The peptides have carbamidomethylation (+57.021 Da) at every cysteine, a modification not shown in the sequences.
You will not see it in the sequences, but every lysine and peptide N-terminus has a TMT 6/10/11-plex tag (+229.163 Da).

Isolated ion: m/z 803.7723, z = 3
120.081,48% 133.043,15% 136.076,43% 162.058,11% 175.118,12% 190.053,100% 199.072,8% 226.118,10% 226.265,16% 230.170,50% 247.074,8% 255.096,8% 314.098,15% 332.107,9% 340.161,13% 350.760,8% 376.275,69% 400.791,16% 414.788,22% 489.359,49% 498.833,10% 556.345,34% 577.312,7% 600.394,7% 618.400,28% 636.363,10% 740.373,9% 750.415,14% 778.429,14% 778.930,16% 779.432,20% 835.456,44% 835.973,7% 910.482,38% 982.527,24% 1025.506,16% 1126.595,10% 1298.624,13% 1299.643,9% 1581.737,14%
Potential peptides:
1. LKQPADCLDGLYALMSR	almost certain
Modified residues: only the fixed ones
Chemical formula: C100[13C]8H179N25[15N]2O30S2
Mass error: -0.5 ppm
Share of listed intensity explained: 40%
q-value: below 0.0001
Species: Homo sapiens
Neutral mass: 2408.295 Da
Labelled peaks: 133.043: immonium C(cam), 136.076: immonium Y, 175.118: y1, 230.170: cleaved tag, 350.760: b2^2+, 414.788: b3^2+, 498.833: b5^2+, 556.345: b6^2+, 577.312: y5, 636.363: b7^2+, 740.373: y6, 750.415: b9^2+, 778.930: b10^2+, 779.432: b10^2+ isotope, 910.482: y8, 1025.506: y9, 1298.624: y11, 1581.737: y14

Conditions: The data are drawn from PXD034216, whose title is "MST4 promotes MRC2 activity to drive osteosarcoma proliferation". In terms of species, the sample is from Homo sapiens. Peptides were generated by digestion with trypsin. Spectra from Orbitrap Fusion, fragmentation method HCD.